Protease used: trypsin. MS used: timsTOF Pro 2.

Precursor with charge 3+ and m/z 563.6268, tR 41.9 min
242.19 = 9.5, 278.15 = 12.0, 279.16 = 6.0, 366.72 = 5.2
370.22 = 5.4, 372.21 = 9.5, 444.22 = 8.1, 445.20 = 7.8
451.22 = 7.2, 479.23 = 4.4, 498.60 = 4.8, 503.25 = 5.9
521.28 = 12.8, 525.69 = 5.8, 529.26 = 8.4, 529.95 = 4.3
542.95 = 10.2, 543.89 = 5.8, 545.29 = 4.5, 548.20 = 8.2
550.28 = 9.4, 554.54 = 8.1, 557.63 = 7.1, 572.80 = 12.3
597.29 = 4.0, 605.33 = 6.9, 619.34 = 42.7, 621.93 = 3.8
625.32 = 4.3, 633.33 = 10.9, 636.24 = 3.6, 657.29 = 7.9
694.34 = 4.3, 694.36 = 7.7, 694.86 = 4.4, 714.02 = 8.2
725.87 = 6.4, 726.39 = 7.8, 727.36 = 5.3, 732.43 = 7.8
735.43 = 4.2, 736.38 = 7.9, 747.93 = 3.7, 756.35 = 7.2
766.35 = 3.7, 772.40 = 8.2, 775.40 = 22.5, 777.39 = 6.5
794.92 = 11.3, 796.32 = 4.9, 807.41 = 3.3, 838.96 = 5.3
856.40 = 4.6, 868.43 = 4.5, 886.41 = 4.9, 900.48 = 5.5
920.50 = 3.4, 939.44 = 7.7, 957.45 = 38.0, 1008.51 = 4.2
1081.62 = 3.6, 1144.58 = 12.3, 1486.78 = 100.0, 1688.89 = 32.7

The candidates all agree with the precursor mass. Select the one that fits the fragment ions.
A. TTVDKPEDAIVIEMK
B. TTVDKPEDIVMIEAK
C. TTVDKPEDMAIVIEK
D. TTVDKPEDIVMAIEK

The answer is A. Matched b and y ion counts: 12 for A, 7 for B, 6 for C and 6 for D.

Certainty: confident, 99%
Fragment annotation: 278.15: y2 | 366.72: y6++ | 479.23: b9++ | 503.25: y4-NH3 | 529.95: y14+++ | 545.29: b5 | 557.63: precursor-H2O+++ | 572.80: y10++ | 619.34: y5 | 625.32: b6-NH3 | 633.33: b12-NH3++ | 694.36: y12++ | 732.43: y6 | 886.41: b8 | 900.48: y8-H2O | 939.44: b9-H2O | 957.45: b9 | 1144.58: y10 | 1486.78: y13